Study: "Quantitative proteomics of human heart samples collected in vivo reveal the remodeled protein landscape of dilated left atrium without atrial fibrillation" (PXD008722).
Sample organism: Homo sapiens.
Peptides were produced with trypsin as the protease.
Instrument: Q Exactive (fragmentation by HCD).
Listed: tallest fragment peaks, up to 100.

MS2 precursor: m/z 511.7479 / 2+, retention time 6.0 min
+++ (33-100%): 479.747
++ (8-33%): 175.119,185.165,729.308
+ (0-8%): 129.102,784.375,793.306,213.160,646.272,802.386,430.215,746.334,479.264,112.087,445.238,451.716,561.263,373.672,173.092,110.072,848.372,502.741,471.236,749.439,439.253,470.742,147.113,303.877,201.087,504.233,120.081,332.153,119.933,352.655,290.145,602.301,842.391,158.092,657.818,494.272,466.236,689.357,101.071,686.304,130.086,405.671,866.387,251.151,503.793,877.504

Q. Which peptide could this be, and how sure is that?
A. {"VIM[Oxidation]GC[Carbamidomethyl]RDR": "secure, 98%"}

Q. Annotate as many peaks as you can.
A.
479.747,precursor-CH4SO++
175.119,y(1)
185.165,a(2)
784.375,b(7)-CH4SO
793.306,y(6)-NH3
213.160,b(2)
646.272,y(5)-NH3
746.334,y(6)-CH4SO
112.087,R-NH3 immonium
373.672,y(6)-CH4SO++
848.372,b(7)
502.741,precursor-H2O++
332.153,y(5)++
290.145,y(2)
158.092,y(1)-NH3
405.671,y(6)++